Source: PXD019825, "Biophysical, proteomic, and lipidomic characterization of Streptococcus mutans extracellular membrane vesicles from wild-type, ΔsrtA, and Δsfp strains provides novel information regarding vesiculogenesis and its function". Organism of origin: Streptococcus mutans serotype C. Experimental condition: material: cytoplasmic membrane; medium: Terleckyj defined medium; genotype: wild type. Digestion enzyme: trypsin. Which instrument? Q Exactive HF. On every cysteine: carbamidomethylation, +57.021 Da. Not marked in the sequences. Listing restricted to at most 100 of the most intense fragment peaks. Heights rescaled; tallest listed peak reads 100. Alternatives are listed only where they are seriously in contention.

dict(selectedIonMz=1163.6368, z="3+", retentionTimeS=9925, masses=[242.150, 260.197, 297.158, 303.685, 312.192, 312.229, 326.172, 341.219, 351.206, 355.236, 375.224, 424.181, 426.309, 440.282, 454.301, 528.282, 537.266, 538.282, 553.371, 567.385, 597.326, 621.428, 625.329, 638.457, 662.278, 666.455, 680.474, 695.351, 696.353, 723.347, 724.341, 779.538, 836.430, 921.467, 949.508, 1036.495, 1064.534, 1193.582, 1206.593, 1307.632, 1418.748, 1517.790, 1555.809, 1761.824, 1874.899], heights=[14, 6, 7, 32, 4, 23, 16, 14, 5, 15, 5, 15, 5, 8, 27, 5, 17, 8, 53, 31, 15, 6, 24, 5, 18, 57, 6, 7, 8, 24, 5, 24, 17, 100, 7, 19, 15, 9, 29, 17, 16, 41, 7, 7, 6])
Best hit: VIVIGALIPNPDIWILDEPLTGLDPQASYDLK [0.90]
Mods: none; Theoretical neutral mass: 3487.8854 Da; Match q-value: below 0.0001; Precursor neutral mass: 3487.889 Da
Ions assigned:
y2: 260.197
y3: 375.224
y4: 538.282
y6: 696.353
y8: 921.467
y9: 1036.495
y11: 1206.593
y14: 1517.790
b3: 312.229
b6: 553.371
b7: 666.455
b8: 779.538
a7: 638.457
internal-IGA: 242.150
internal-PQA: 297.158
internal-PLT: 312.192
internal-PDI: 326.172
internal-VIGA: 341.219
internal-IGAL: 355.236
internal-PNPD: 424.181
internal-DIWI: 528.282
internal-PNPDI: 537.266
internal-PLTGLD: 597.326
internal-PQASYD: 662.278
internal-PNPDIW: 723.347